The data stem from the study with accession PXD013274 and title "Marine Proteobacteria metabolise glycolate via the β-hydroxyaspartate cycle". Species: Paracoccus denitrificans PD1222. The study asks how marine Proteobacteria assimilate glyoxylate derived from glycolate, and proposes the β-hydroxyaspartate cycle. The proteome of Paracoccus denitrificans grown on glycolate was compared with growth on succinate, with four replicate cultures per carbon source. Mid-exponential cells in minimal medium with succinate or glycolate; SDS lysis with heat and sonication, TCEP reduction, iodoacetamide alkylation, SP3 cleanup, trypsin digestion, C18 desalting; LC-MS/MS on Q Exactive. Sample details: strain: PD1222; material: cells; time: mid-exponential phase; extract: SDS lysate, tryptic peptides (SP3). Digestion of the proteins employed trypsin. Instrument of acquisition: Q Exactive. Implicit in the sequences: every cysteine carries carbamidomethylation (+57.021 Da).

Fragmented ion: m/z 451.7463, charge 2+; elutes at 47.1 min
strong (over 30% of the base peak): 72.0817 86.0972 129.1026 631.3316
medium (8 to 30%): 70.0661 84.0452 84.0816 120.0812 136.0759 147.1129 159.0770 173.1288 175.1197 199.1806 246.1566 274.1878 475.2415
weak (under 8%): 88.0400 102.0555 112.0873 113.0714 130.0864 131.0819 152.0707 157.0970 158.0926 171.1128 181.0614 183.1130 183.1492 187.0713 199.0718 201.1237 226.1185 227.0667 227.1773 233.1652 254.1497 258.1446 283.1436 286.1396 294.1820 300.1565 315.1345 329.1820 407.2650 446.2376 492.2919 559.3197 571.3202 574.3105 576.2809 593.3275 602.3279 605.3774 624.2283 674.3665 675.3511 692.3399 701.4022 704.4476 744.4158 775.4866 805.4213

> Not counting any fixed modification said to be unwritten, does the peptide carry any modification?
None to report.

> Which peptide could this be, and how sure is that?
ASLGVGWGR
Certainty: secure, 99%
Could also be: none in contention

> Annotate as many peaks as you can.
| m/z | ion |
|---|---|
| 72.0817 | immonium V |
| 86.0972 | immonium L/I |
| 112.0873 | immonium R-NH3 |
| 129.1026 | int GV-CO |
| 131.0819 | a2 |
| 157.0970 | int GV |
| 158.0926 | y1-NH3 |
| 159.0770 | b2 |
| 171.1128 | int LG |
| 173.1288 | int SL-CO |
| 175.1197 | y1 |
| 183.1130 | int SL-H2O |
| 201.1237 | int SL |
| 254.1497 | b3-H2O |
| 258.1446 | int SLG |
| 329.1820 | b4 |
| 475.2415 | y4 |
| 574.3105 | y5 |
| 631.3316 | y6 |
| 744.4158 | y7 |
Probably co-isolated: KAVLLGFR, 2+, precursor 452.29. Ions: y4 492.2919, y5 605.3774, y6 704.4476, y7 775.4866